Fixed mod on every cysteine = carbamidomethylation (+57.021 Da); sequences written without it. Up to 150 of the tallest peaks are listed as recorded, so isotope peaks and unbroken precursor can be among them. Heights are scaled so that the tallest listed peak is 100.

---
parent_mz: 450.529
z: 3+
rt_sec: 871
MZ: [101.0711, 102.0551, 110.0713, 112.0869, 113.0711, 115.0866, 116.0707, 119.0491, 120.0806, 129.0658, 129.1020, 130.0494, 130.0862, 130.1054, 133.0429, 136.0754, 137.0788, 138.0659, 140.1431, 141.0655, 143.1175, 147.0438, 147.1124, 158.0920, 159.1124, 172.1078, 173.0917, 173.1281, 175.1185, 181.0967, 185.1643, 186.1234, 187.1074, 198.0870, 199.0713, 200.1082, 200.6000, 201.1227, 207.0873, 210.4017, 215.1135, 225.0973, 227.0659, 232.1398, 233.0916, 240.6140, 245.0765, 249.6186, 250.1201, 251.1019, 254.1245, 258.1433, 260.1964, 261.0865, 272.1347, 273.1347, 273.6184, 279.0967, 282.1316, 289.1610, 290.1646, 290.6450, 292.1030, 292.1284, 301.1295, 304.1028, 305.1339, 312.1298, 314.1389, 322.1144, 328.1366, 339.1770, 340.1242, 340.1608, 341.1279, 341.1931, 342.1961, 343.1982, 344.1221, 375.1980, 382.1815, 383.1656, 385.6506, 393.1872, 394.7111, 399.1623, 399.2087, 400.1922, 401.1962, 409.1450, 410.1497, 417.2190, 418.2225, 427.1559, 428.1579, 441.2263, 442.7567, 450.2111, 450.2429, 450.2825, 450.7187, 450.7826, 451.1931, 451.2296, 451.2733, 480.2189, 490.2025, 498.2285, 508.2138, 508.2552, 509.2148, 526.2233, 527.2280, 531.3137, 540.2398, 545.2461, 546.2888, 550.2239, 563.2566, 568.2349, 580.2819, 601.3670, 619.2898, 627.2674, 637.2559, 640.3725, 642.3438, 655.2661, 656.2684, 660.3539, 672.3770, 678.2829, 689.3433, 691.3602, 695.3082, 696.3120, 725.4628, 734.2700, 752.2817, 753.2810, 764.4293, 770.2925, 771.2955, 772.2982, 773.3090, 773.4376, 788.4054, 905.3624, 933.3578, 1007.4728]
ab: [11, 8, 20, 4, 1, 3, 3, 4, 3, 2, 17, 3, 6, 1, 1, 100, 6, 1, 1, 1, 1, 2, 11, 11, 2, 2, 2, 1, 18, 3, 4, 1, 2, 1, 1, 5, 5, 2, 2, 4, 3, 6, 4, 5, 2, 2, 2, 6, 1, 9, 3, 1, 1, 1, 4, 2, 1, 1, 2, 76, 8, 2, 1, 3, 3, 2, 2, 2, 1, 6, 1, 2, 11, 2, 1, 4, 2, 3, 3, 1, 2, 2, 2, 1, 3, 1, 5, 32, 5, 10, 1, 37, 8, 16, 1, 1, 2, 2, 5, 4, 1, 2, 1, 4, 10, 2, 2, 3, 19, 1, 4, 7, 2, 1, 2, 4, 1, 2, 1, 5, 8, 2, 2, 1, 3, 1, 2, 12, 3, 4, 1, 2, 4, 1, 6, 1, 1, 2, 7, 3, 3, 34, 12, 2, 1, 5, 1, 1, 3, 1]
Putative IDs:
1. DSHSVEDYQGGR (confident)
Modified residues: none; Formula: C54H80N18O23; Calculated mass: 1348.5644 Da; Neutral mass: 1348.565 Da; Residues whose order the peaks leave open: D1-H3
Ion assignments:
101.07 → immonium Q
102.06 → immonium E
110.07 → immonium H
112.09 → immonium R-NH3
136.08 → immonium Y
137.08 → immonium Y isotope
158.09 → y1-NH3
159.11 → int SV-CO
175.12 → y1
187.11 → int SV
200.60 → y4-NH3++
207.09 → int SH-H2O
215.11 → y2-NH3
225.10 → int SH
227.07 → int ED-H2O
232.14 → y2
245.08 → int ED
251.10 → int DY-CO
272.13 → y3-NH3
279.10 → int DY
282.13 → y5-NH3++
289.16 → y3
290.16 → y3 isotope
290.65 → y5++
292.13 → int YQ
312.13 → a3
322.11 → b3-H2O
328.14 → b6++
340.12 → b3
341.13 → b3 isotope
385.65 → b7++
399.16 → a4
399.21 → y4-H2O
400.19 → y4-NH3
401.20 → y4-NH3 isotope
409.15 → b4-H2O
410.15 → b4-H2O isotope
417.22 → y4
418.22 → y4 isotope
427.16 → b4
428.16 → b4 isotope
498.23 → a5
508.21 → b5-H2O
509.21 → b5-H2O isotope
526.22 → b5
527.23 → b5 isotope
563.26 → y5-NH3
580.28 → y5
627.27 → a6
637.26 → b6-H2O
655.27 → b6
656.27 → b6 isotope
678.28 → y6-NH3
695.31 → y6
696.31 → y6 isotope
752.28 → b7-H2O
753.28 → b7-H2O isotope
770.29 → b7
771.30 → b7 isotope
772.30 → b7 2nd isotope
905.36 → a8
933.36 → b8

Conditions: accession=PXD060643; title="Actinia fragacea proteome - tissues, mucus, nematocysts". Species of origin: Actinia fragacea. Protein digestion was performed with trypsin. Tandem mass spectra were obtained on Q Exactive HF.